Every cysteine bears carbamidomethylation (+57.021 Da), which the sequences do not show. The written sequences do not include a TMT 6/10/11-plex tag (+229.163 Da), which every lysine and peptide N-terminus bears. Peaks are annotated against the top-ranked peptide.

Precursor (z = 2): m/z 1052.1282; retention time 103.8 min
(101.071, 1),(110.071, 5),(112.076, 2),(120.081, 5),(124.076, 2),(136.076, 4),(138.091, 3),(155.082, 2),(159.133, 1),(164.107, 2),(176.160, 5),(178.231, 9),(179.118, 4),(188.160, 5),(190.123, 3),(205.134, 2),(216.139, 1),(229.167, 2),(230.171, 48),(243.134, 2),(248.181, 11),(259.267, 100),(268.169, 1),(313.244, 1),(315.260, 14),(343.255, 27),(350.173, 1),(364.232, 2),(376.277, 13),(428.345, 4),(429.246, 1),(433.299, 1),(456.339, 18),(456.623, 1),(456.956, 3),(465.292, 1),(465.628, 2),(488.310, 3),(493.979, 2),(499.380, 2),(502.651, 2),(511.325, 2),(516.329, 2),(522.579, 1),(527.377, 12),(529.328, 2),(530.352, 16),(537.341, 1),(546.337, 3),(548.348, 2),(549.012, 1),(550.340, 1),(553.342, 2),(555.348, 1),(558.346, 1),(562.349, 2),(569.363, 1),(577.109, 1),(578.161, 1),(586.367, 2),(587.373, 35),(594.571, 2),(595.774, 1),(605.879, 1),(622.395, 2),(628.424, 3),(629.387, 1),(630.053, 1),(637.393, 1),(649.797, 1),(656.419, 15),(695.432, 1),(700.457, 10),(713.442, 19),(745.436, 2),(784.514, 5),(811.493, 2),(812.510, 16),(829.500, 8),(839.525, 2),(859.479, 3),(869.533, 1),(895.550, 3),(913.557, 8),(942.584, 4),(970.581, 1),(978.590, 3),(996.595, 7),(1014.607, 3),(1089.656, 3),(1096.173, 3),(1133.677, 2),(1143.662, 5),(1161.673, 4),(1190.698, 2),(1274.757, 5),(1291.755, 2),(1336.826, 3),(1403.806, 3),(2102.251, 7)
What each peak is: 376.277 is y1, 433.299 is y2, 530.352 is y3, 587.373 is y4, 700.457 is y5, 829.500 is y6, 942.584 is y7, 1089.656 is y8, 1190.698 is y9, 1291.755 is y10, 343.255 is b1, 456.339 is b2, 527.377 is b3, 656.419 is b4, 713.442 is b5, 812.510 is b6, 913.557 is b7, 1014.607 is b8, 1161.673 is b9, 1274.757 is b10, 1403.806 is b11, 569.363 is y4-H2O, 811.493 is y6-H2O, 695.432 is b5-H2O, 895.550 is b7-H2O, 996.595 is b8-H2O, 1143.662 is b9-H2O, 315.260 is a1, 428.345 is a2, 499.380 is a3, 628.424 is a4, 784.514 is a6, 1133.677 is a9, 155.082 is internal GP, 243.134 is internal IE, 350.173 is internal TTF, 120.081 is imm F, 230.171 is whole tag
Rank 1: LIAEGVTTFIEIGPGK - high
PTMs: only the fixed ones; Molecular formula: C92[13C]8H165N19[15N]2O27; Calculated mass: 2102.2393 Da; Error: +1.2 ppm; Bond coverage: 15 of 15; Source protein: Malonyl CoA-acyl carrier protein transacylase (fabD, P71019); Measured neutral mass: 2102.242 Da

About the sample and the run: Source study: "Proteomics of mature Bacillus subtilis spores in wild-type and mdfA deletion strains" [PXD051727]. Organism: Bacillus subtilis PY79. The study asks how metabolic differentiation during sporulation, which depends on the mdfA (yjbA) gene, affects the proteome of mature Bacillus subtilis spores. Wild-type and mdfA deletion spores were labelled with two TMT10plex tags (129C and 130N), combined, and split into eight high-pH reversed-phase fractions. Experimental condition: strain: PY79; material: mature spores; extract: high pH reversed-phase peptide fraction; fraction: 6. Protease used: trypsin. Source instrument: Orbitrap Fusion.